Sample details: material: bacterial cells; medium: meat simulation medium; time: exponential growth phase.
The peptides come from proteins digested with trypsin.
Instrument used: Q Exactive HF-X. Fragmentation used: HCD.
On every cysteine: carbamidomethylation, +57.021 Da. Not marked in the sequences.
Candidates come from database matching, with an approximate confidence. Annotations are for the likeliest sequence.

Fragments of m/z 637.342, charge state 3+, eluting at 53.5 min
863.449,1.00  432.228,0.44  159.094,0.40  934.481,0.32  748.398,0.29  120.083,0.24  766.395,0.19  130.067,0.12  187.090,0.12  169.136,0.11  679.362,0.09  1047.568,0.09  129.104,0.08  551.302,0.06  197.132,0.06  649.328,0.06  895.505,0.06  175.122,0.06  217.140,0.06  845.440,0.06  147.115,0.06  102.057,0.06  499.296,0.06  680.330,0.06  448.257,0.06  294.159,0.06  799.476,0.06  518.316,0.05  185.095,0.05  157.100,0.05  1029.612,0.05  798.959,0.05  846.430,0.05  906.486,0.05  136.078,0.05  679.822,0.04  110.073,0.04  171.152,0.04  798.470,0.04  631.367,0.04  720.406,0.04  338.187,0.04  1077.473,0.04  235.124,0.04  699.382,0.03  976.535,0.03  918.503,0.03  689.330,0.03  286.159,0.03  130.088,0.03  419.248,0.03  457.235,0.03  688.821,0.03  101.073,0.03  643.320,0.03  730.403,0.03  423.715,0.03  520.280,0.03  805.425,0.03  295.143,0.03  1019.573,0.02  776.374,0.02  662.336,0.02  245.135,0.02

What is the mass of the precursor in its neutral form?
Applying (m/z − 1.00728) × 3 yields 1909.004 Da.

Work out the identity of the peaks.
- 175.122: y1 +R
- 338.187: y2 +Y
- 551.302: y4 +NV
- 679.362: y5 +Q
- 766.395: y6 +S
- 863.449: y7 +P
- 432.228: y7²⁺
- 976.535: y8 +I
- 520.280: b4
- 649.328: b5 +E
- 748.398: b6 +V
- 934.481: b7 +W
- 1047.568: b8 +I
- 419.248: y3-H2O
- 662.336: y5-NH3
- 845.440: y7-H2O
- 846.430: y7-NH3
- 423.715: y7-NH3²⁺
- 720.406: a6
- 906.486: a7
- 1019.573: a8
- 157.100: int(PS-CO)
- 185.095: int(PS)
- 286.159: int(VW)
- 457.235: int(DIEV)
- 101.073: immonium Q
- 102.057: immonium E
- 136.078: immonium Y
- 159.094: immonium W

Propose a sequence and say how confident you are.
KYDIEVWIPSQNVYR, high

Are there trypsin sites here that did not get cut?
The peptide has 1, after K1.

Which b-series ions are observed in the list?
b4, b5, b6, b7 and b8.

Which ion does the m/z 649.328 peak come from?
m/z 649.328 = b5; the first 5 residues (KYDIE), charge 1+.